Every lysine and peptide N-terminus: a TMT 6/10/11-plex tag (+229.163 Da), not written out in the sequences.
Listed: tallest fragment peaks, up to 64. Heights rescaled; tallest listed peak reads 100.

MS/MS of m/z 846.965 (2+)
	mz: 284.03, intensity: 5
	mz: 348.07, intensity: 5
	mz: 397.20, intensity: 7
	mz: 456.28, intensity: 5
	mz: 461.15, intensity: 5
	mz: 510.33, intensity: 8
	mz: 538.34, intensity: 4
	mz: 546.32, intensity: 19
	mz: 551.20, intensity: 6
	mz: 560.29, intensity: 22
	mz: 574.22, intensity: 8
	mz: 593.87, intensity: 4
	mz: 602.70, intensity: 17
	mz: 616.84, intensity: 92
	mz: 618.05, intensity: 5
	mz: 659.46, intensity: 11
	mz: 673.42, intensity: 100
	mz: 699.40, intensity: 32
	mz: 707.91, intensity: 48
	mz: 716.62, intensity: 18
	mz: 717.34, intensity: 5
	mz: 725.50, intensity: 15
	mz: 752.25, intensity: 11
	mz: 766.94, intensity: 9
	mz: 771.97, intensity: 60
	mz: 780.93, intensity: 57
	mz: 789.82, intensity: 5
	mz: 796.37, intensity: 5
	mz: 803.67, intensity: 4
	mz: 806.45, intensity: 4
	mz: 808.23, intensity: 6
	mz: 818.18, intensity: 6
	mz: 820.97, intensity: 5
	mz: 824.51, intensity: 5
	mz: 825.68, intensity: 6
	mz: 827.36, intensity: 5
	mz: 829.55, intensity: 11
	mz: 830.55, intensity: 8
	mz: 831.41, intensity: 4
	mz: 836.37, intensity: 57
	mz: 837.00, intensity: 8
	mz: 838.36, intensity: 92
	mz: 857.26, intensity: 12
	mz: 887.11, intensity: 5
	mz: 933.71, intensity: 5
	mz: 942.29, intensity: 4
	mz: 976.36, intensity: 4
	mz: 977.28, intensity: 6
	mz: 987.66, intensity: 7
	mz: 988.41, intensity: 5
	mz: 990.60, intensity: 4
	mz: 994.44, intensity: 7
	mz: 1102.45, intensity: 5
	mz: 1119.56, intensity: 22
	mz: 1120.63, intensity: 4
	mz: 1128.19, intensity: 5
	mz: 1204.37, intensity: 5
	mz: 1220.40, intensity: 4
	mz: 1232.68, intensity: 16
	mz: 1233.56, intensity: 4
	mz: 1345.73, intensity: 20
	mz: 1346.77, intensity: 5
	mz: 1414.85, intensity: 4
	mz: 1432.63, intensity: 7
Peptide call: LLQDHPWLLSQN
Assignment confidence: 99%
Modified residues: only the fixed ones; Theoretical neutral mass: 1691.9198 Da; Matched intensity: 58%; Bond coverage: 8 of 11; Observed mass: 1691.915 Da; Residues the ladder does not order: L1-L2, Q3-D4, P6-W7
Peak annotations: 348.07 y3 | 456.28 b2 | 461.15 y4 | 546.32 y9-H2O(2+) | 560.29 b7(2+) | 574.22 y5 | 616.84 b8(2+) | 673.42 b9(2+) | 699.40 b4 | 707.91 b10-H2O(2+) | 780.93 b11(2+) | 836.37 b5 | 857.26 y7 | 976.36 y8-H2O | 994.44 y8 | 1102.45 b7-NH3 | 1119.56 b7 | 1120.63 b7 iso1 | 1232.68 b8 | 1233.56 b8 iso1 | 1345.73 b9 | 1346.77 b9 iso1 | 1414.85 b10-H2O | 1432.63 b10

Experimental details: The sample comes from Homo sapiens. Recorded for this sample: material: nuclear lysate; extract: streptavidin enrichment of biotin-tagged chromatin proteins. Cleaved with trypsin. Spectra were recorded on LTQ Orbitrap using CID fragmentation. Expect fragment mass errors of up to 0.5 m/z.